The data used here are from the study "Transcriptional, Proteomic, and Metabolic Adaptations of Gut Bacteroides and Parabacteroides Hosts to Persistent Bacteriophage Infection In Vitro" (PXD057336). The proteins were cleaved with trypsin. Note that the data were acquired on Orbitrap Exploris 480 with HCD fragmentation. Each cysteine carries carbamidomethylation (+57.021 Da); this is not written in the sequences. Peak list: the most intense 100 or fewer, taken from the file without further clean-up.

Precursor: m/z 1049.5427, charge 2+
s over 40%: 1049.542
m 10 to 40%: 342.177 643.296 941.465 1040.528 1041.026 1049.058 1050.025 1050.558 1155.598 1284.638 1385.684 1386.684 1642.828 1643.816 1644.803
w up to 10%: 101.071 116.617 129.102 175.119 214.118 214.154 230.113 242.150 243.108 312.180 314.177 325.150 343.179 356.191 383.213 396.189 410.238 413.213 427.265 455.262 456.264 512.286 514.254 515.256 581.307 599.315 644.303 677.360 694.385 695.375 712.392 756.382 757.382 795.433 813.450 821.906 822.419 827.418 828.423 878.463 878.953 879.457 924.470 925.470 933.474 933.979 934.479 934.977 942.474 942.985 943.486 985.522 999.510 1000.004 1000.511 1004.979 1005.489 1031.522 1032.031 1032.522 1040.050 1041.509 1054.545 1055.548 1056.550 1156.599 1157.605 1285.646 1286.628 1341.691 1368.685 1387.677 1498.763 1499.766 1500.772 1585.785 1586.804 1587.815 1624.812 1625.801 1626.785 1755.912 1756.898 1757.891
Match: VNQIGSLTETLNAIEMAHR isolated at M+1 (probable)
Modifications: none
Formula: C88H149N27O30S
Theoretical neutral mass: 2096.0684 Da
Matched intensity: 58%
Cleavages seen: 18 of 18
Precursor neutral mass: 2097.071 Da (M+1 peak)
Order not shown by the fragments: none
Marked peaks: 101.071 -> Q immonium; 175.119 -> y1; 214.118 -> b2; 214.154 -> QI-CO internal; 242.150 -> QI internal; 243.108 -> NQ internal; 312.180 -> y2; 314.177 -> a3; 325.150 -> b3-NH3; 342.177 -> b3; 343.179 -> b3 13C; 356.191 -> NQI internal; 383.213 -> y3; 413.213 -> NQIG internal; 427.265 -> a4; 455.262 -> b4; 456.264 -> b4 13C; 512.286 -> b5; 514.254 -> y4; 515.256 -> y4 13C; 581.307 -> b6-H2O; 599.315 -> b6; 643.296 -> y5; 644.303 -> y5 13C; 694.385 -> b7-H2O; 695.375 -> b7-NH3; 712.392 -> b7; 756.382 -> y6; 757.382 -> y6 13C; 795.433 -> b8-H2O; 813.450 -> b8; 821.906 -> y15(2+); 827.418 -> y7; 828.423 -> y7 13C; 878.463 -> y16(2+); 924.470 -> b9-H2O; 925.470 -> b9-H2O 13C; 933.474 -> y17-H2O(2+); 933.979 -> y17-NH3(2+); 934.479 -> y17-NH3(2+) 13C; 934.977 -> y17-NH3(2+) 13C2; 941.465 -> y8; 942.474 -> y8 13C; 999.510 -> y18(2+); 1000.004 -> y18(2+) 13C; 1000.511 -> y18(2+) 13C2; 1040.050 -> prec-H2O(2+); 1040.528 -> prec-NH3(2+); 1041.026 -> prec-NH3(2+) 13C; 1054.545 -> y9; 1055.548 -> y9 13C; 1056.550 -> y9 13C2; 1155.598 -> y10; 1156.599 -> y10 13C; 1157.605 -> y10 13C2; 1284.638 -> y11; 1285.646 -> y11 13C; 1341.691 -> b13; 1368.685 -> y12-NH3; 1385.684 -> y12; 1386.684 -> y12 13C; 1387.677 -> y12 13C2; 1498.763 -> y13; 1499.766 -> y13 13C; 1500.772 -> y13 13C2; 1585.785 -> y14; 1624.812 -> y15-H2O; 1625.801 -> y15-NH3; 1642.828 -> y15; 1755.912 -> y16